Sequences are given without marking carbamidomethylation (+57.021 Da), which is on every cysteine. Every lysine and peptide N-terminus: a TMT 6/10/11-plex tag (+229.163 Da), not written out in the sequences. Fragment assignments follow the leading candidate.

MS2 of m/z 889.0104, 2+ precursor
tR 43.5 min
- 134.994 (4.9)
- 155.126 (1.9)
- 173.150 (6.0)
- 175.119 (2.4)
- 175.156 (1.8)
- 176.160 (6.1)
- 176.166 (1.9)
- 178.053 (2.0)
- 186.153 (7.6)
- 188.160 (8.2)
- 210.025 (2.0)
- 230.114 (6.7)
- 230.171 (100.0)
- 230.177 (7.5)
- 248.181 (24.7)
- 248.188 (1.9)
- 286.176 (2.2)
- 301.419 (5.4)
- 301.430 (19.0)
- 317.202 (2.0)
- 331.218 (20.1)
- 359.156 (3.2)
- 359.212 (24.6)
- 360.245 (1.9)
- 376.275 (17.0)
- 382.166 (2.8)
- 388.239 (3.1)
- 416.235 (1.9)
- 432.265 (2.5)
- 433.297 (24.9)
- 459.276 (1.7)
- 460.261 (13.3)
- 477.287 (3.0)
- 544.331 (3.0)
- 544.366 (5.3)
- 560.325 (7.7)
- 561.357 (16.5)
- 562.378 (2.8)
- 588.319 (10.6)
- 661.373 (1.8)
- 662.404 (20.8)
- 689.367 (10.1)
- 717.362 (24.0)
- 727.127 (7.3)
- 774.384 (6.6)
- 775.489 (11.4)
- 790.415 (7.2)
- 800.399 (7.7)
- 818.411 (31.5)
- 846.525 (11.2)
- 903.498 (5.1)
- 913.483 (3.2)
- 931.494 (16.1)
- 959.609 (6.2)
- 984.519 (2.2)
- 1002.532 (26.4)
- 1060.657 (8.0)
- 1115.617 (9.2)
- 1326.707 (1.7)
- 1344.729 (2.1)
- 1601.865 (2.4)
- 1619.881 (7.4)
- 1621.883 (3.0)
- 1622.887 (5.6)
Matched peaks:
376.275 → y1 +K
433.297 → y2 +G
561.357 → y3 +Q
662.404 → y4 +T
775.489 → y5 +L
846.525 → y6 +A
959.609 → y7 +L
1060.657 → y8 +T
359.212 → b1 +E
460.261 → b2 +T
588.319 → b3 +Q
717.362 → b4 +E
818.411 → b5 +T
931.494 → b6 +L
1002.532 → b7 +A
1115.617 → b8 +L
1344.729 → b10 +TQ
544.331 → y3-NH3
800.399 → b5-H2O
913.483 → b6-H2O
984.519 → b7-H2O
1326.707 → b10-H2O
331.218 → a1
432.265 → a2
560.325 → a3
689.367 → a4
790.415 → a5
903.498 → a6
230.114 → int. TQ
286.176 → int. TLA
359.156 → int. TQE
230.171 → tag ion
Best match: ETQETLALTQGK
Confidence: 0.99
Not ruled out: none
Chemical formula: C71[13C]8H135N17[15N]2O26
Monoisotopic mass: 1776.0035 Da
Species: Mus musculus

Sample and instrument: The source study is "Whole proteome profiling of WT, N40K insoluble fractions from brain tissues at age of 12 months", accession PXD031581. Origin (species): Mus musculus. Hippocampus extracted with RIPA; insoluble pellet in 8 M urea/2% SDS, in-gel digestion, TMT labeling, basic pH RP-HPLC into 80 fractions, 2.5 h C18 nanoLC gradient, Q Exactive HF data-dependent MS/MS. Sample details: run type: fraction series; material: hippocampus; time: 12 months of age; extract: RIPA-insoluble fraction (8 M urea, 2% SDS); tmt mix: wild type and N40K transgenic; fraction: 36. Digestion was done with trypsin. Spectra were acquired by HCD fragmentation; the instrument was Q Exactive HF.